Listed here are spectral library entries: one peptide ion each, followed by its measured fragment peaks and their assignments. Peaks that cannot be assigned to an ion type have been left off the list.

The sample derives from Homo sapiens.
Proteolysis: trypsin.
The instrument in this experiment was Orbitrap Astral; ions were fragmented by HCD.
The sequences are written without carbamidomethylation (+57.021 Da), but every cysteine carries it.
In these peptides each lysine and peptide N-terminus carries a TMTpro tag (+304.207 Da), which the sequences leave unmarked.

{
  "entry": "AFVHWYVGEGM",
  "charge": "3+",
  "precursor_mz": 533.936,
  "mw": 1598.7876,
  "peaks": [[136.076,0.218,"immonium Y"],[150.058,0.294,"y1+"],[159.090,1.000,"immonium W"],[375.133,0.287,"y4-H2O+"],[380.224,0.512,"b4++"],[473.266,0.770,"b5++"],[554.796,0.356,"b6++"],[604.341,0.477,"b7++"],[622.388,0.459,"b3+"],[655.288,0.335,"y6+"],[697.366,0.664,"b9++"]]
}
Conf.: 98%

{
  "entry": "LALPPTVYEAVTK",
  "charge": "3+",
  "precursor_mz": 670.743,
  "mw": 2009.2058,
  "peaks": [[136.075,0.259,"immonium Y"],[278.149,0.339,"PPT-H2O internal"],[296.161,0.113,"PPT internal"],[305.212,0.092,"whole tag"],[364.150,0.049,"YEA internal"],[395.230,0.050,"PPTV internal"],[451.318,0.351,"y1+"],[489.335,0.195,"b2+"],[552.366,0.460,"y2+"],[602.420,1.000,"b3+"],[651.435,0.112,"y3+"],[699.471,0.056,"b4+"],[722.470,0.076,"y4+"],[851.510,0.085,"y5+"],[879.567,0.071,"b6-H2O+"],[897.567,0.072,"b6+"],[996.643,0.084,"b7+"]]
}
Conf.: 99%

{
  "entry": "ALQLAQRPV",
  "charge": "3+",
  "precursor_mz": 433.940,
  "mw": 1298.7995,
  "peaks": [[200.102,0.108,"AQ internal"],[215.138,0.117,"y2+"],[242.149,0.032,"LQ internal"],[254.161,0.031,"RP internal"],[285.167,0.109,"QR internal"],[305.213,0.132,"whole tag"],[313.187,0.031,"QLA internal"],[348.255,0.252,"a1+"],[354.211,0.041,"y3-NH3+"],[356.204,0.138,"AQR internal"],[371.238,0.140,"y3+"],[376.251,1.000,"b1+"],[461.341,0.115,"a2+"],[469.287,0.040,"LAQR internal"],[481.288,0.057,"y4-H2O+"],[482.271,0.077,"y4-NH3+"],[489.335,0.727,"b2+"],[499.297,0.667,"y4+"],[570.334,0.791,"y5+"],[589.398,0.106,"a3+"],[617.393,0.746,"b3+"],[683.417,0.642,"y6+"],[730.479,0.116,"b4+"],[794.449,0.143,"y7-NH3+"],[811.472,0.031,"y7+"]]
}
Conf.: 99%

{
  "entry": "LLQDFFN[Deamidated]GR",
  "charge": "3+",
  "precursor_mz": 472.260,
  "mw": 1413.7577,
  "peaks": [[112.087,0.033,"immonium R-NH3"],[120.081,0.781,"immonium F"],[158.092,0.073,"y1-NH3+"],[175.118,0.113,"y1+"],[215.114,0.031,"y2-NH3+"],[232.140,0.564,"y2+"],[235.107,0.040,"DF-CO internal"],[242.148,0.037,"LQ internal"],[244.092,0.049,"QD internal"],[247.620,0.044,"y4++"],[263.102,0.027,"DF internal"],[305.213,0.043,"whole tag"],[330.140,0.049,"y3-NH3+"],[347.167,0.257,"y3+"],[390.301,0.090,"a1+"],[418.297,1.000,"b1+"],[477.211,0.034,"y4-NH3+"],[494.235,0.422,"y4+"],[503.387,0.053,"a2+"],[531.381,0.368,"b2+"],[641.301,0.128,"y5+"],[756.326,0.149,"y6+"],[757.439,0.026,"b4-NH3+"],[774.464,0.335,"b4+"]]
}
Conf.: 99%